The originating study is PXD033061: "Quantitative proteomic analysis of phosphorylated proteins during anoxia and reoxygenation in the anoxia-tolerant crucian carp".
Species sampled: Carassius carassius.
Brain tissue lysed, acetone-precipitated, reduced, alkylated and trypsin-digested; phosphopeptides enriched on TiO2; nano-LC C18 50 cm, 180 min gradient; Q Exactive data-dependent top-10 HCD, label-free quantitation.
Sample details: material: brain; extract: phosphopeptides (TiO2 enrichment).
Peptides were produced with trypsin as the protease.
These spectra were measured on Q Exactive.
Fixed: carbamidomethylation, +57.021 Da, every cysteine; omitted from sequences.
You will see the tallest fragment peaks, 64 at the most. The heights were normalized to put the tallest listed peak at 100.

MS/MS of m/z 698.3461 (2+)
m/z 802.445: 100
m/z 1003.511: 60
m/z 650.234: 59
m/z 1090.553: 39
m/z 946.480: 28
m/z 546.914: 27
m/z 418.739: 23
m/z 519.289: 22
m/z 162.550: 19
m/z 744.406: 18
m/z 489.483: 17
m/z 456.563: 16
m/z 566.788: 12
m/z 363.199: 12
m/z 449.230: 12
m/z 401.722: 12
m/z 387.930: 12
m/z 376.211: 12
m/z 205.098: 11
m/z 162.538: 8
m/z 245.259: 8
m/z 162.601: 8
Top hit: FGTSGGSPSVGVTSR
Chance of being right: 0.99
Runners-up: none in contention
Mods: none | Elemental formula: C58H94N18O22 | Matched intensity: 53% | Measured neutral mass: 1394.678 Da | Stretches of unproven order: F1-G2, G6-S7, P8-V10, G11-V12, T13-R15
Ions assigned: [(205.098, "b2"), (363.199, "y3"), (401.722, "y8++"), (519.289, "y5"), (802.445, "y8"), (946.480, "y10"), (1003.511, "y11"), (1090.553, "y12")]